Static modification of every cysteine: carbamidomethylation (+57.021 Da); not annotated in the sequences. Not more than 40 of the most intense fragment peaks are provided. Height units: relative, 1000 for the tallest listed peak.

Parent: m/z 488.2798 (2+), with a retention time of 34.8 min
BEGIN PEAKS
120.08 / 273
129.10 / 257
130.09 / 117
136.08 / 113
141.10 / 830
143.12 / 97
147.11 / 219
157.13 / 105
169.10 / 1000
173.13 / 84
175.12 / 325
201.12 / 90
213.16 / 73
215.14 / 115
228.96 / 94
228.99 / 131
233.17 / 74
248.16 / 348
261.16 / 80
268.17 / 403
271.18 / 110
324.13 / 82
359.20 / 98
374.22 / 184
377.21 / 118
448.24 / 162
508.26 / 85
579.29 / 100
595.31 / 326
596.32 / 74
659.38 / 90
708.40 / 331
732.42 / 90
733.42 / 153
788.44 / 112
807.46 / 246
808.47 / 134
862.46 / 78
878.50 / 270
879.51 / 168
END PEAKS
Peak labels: {"120.08": "imm(F)", "129.10": "y1-H2O", "130.09": "y1-NH3", "141.10": "a2", "147.11": "y1", "169.10": "b2", "213.16": "int VI", "233.17": "int IF-CO", "248.16": "y2", "261.16": "int IF", "268.17": "b3", "359.20": "y3-H2O", "377.21": "y3", "448.24": "y4", "595.31": "y5", "708.40": "y6", "807.46": "y7", "878.50": "y8"}
What it could be:
#1 PAVIFAETK (99%)
Molecular formula: C46H74N10O13 | Bond coverage: 8 of 8 | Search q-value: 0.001 | Precursor neutral mass: 974.545 Da | Order not fixed by the main ion series: none

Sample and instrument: Conditions of this sample: organism: Metallosphaera javensis; material: whole cells; treatment: none (host monoculture). Proteins were subjected to digestion with trypsin. Note that the data were acquired on Orbitrap Exploris 480 with HCD fragmentation.